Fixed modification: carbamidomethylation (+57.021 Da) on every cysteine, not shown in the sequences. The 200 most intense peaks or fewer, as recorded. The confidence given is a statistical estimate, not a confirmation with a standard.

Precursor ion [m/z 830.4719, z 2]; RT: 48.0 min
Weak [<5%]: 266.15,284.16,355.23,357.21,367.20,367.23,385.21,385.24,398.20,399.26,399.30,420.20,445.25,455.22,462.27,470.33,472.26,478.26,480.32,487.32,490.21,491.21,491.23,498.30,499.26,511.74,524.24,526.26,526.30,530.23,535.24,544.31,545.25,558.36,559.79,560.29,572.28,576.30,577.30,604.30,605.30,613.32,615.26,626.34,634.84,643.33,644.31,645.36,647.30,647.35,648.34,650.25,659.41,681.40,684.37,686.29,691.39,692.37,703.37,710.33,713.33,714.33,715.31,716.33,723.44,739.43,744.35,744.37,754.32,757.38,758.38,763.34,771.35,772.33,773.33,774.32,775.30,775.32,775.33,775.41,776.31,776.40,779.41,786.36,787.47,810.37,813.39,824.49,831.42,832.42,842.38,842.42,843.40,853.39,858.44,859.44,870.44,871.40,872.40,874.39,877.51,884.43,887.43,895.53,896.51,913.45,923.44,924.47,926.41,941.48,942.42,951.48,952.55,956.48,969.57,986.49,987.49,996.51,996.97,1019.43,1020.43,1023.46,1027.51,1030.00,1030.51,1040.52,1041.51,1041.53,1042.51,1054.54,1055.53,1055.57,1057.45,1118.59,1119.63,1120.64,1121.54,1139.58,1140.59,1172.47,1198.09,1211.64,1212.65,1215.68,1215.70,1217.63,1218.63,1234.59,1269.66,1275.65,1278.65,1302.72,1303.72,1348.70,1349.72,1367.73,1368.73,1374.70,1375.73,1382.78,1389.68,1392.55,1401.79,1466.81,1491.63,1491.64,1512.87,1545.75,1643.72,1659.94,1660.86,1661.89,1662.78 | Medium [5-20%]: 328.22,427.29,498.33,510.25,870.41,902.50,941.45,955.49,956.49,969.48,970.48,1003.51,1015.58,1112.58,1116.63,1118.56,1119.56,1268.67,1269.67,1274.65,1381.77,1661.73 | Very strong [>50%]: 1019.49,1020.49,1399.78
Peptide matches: {"FLPSVTLDQTNAIIK": "99%"}
Modified residues: none; Molecular formula: C76H126N18O23; Mass error: +3.0 ppm; Share of listed intensity explained: 24%; Backbone bonds with an ion: 10 of 14; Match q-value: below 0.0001; Stretches of unproven order: N11-K15
Ions assigned:
m/z 558.36: y5
m/z 659.41: y6
m/z 787.47: y7
m/z 902.50: y8
m/z 1015.58: y9
m/z 1116.63: y10
m/z 1215.70: y11
m/z 1302.72: y12
m/z 1399.78: y13
m/z 1512.87: y14
m/z 445.25: b4
m/z 544.31: b5
m/z 645.36: b6
m/z 427.29: y4-NH3
m/z 1381.77: y13-H2O
m/z 691.39: y13-H2O++
m/z 526.30: b5-H2O
m/z 1659.94: precursor
m/z 266.15: internal PSV-H2O
m/z 284.16: internal PSV
m/z 385.21: internal PSVT
m/z 1303.72: y12 isotope
m/z 1382.78: y13-H2O isotope
Probable co-eluting peptide: TLIVAPQTAGCVGVVPM(ox)QCLQVK [z=3] - b3 328.22, b5 498.33, y5 647.35, b7 723.44, b8 824.49, b9 895.53, b10 952.55, b11 1112.58, b12 1211.64, b13 1268.67, b15 1466.81

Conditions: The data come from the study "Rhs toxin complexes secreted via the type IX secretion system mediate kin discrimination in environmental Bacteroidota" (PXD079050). The sample under study is from Chryseobacterium nematophagum. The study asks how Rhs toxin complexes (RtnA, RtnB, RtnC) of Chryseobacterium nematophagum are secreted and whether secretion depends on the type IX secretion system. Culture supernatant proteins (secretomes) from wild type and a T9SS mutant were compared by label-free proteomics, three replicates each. Conditions of this sample: material: culture supernatant (secreted proteins); genotype: wild type; time: overnight culture; extract: TCA precipitation. Enzyme: trypsin. The data come from timsTOF HT.